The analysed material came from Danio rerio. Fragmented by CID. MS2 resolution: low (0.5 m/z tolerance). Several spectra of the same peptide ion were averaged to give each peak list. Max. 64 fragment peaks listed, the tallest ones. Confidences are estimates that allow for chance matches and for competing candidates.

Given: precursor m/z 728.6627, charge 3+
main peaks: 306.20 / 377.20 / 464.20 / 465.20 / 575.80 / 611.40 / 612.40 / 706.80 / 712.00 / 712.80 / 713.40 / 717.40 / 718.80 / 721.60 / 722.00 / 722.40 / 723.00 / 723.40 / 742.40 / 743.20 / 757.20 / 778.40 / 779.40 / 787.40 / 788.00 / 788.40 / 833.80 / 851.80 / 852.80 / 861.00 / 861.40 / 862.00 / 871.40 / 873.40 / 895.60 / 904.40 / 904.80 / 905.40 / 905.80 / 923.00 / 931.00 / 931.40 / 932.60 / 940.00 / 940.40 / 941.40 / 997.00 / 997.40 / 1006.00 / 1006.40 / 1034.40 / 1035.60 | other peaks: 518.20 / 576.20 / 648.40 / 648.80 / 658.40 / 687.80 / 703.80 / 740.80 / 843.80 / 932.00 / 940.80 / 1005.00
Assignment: DKFQSSDTQIYEMFSAMR
Conf.: high
Other candidates: none found
Modified residues: none | Backbone bonds with an ion: 8 of 17
Assigned peaks: [(306.20, "y2"), (377.20, "y3"), (464.20, "y4"), (465.20, "y4+i"), (575.80, "b10²⁺"), (611.40, "y5"), (612.40, "y5+i"), (648.40, "b11-H2O²⁺"), (722.00, "b12²⁺"), (723.00, "precursor-H2O³⁺"), (742.40, "y6"), (787.40, "b13²⁺"), (833.80, "y14²⁺"), (861.00, "b14²⁺"), (871.40, "y7"), (895.60, "b15-H2O²⁺"), (904.40, "b15²⁺"), (940.00, "b16²⁺"), (1034.40, "y8")]